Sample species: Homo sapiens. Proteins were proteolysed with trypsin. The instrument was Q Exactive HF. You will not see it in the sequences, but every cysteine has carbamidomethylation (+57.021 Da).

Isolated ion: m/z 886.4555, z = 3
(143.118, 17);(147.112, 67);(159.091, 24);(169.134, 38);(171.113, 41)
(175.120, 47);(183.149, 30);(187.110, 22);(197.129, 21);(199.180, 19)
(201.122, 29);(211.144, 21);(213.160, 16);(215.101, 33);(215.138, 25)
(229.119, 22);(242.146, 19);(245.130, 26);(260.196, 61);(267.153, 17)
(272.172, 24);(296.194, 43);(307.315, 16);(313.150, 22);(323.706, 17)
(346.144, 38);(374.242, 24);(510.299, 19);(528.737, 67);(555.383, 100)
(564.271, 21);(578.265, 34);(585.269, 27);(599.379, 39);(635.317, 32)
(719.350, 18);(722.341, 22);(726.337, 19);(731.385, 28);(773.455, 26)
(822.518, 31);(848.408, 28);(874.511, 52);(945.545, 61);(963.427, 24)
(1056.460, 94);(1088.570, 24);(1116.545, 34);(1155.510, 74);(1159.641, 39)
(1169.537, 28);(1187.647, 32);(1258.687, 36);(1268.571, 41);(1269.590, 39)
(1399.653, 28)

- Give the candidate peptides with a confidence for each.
  VSSIHSDQSDVLMVDVATSMPVVIK, 0.99

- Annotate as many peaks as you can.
  * 143.12 = VA-28 internal
* 147.11 = y1
* 169.13 = PV-28 internal
* 171.11 = VA internal
* 187.11 = b2
* 197.13 = PV internal
* 201.12 = SI internal
* 213.16 = VL internal
* 215.10 = DV internal
* 245.13 = LM internal
* 260.20 = y2
* 296.19 = PVV internal
* 346.14 = MVD internal
* 528.74 = b10^2
* 555.38 = y5
* 578.27 = b11^2
* 726.34 = b7
* 773.46 = y7
* 848.41 = b16-17^2
* 874.51 = y8
* 945.55 = y9
* 1056.46 = b10
* 1155.51 = b11
* 1159.64 = y11
* 1258.69 = y12
* 1399.65 = b13

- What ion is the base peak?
  The identity of the m/z 555.383 peak is y5: the last 5 residues (PVVIK), charge 1+.

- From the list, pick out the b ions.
  b2, b7, b10, b11 and b13.

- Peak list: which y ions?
  y1, y2, y5, y7, y8, y9, y11 and y12.